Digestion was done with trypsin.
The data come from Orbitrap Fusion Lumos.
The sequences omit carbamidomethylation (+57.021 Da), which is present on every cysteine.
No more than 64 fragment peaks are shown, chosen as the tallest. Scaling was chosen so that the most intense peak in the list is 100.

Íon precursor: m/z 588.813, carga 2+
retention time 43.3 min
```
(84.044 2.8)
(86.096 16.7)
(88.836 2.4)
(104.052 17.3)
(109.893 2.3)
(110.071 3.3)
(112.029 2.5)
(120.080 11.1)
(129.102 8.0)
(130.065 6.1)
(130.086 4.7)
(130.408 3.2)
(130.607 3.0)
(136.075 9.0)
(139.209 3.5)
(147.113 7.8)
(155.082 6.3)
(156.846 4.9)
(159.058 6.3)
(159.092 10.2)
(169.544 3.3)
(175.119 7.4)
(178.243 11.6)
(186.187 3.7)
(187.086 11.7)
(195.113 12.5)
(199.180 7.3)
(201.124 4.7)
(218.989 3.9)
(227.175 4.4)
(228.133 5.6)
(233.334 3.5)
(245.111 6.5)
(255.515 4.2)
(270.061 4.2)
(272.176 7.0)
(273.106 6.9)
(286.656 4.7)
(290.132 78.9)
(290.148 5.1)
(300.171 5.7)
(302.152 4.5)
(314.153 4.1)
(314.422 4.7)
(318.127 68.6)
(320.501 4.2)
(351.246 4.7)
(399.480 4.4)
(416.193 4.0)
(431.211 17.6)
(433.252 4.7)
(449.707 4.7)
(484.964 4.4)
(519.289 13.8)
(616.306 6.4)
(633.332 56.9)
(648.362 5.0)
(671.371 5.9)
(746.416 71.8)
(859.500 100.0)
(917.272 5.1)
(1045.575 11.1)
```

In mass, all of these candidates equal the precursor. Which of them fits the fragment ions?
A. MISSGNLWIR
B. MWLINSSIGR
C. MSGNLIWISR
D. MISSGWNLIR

B, i.e. MWLINSSIGR.

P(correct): 0.99
Peak assignments:
* 86.10 = Imm-L/I
* 104.05 = Imm-M
* 159.09 = Imm-W
* 175.12 = y1
* 199.18 = int. LI-CO
* 201.12 = int. SI
* 227.18 = int. LI
* 228.13 = int. IN
* 272.18 = int. WL-CO
* 290.13 = a2
* 300.17 = int. WL
* 318.13 = b2
* 431.21 = b3
* 519.29 = y5
* 616.31 = y6-NH3
* 633.33 = y6
* 746.42 = y7
* 859.50 = y8
* 1045.58 = y9